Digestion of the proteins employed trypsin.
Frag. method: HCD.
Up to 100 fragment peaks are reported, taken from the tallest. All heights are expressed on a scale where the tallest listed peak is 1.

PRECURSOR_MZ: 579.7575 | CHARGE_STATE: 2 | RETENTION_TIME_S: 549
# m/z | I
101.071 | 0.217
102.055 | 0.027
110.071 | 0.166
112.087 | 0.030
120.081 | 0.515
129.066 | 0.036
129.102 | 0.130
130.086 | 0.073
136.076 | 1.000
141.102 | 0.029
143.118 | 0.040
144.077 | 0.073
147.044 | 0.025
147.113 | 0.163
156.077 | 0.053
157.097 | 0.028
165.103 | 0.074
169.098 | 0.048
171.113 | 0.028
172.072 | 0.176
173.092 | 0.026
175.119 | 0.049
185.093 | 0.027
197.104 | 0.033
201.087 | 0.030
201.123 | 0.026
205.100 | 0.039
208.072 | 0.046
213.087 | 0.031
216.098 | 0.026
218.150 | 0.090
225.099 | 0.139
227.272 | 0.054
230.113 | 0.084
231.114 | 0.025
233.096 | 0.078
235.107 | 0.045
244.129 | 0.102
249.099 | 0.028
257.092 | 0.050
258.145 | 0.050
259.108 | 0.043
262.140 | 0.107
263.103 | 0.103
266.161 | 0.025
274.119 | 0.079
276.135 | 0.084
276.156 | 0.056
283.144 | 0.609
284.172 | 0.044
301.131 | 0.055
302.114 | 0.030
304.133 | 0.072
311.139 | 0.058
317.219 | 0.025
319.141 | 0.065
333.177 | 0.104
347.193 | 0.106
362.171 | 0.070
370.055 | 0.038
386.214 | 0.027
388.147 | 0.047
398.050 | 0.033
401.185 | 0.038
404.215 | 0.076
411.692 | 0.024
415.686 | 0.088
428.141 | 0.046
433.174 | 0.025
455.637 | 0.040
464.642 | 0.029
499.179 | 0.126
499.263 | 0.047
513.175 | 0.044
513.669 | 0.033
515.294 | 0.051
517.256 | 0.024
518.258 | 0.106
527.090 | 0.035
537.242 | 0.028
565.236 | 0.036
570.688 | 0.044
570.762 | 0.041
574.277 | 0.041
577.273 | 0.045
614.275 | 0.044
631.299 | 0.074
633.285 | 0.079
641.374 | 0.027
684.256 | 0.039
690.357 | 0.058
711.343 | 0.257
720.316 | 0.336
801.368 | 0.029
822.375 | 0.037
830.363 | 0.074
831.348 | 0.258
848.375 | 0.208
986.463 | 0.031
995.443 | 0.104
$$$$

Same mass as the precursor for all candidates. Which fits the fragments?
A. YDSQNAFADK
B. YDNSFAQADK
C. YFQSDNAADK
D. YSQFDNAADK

YFQSDNAADK, labeled C. Matching b and y ions: 4 for A, 4 for B, 10 for C and 7 for D.

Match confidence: 0.99
Annotation: 147.113 = y(1), 262.140 = y(2), 333.177 = y(3), 404.215 = y(4), 518.258 = y(5), 633.285 = y(6), 720.316 = y(7), 848.375 = y(8), 995.443 = y(9), 311.139 = b(2), 129.102 = y(1)-H2O, 130.086 = y(1)-NH3, 244.129 = y(2)-H2O, 830.363 = y(8)-H2O, 831.348 = y(8)-NH3, 415.686 = y(8)-H2O++, 283.144 = a(2), 216.098 = int. QS, 276.135 = int. FQ, 388.147 = int. SDNA, 101.071 = immonium Q, 120.081 = immonium F, 136.076 = immonium Y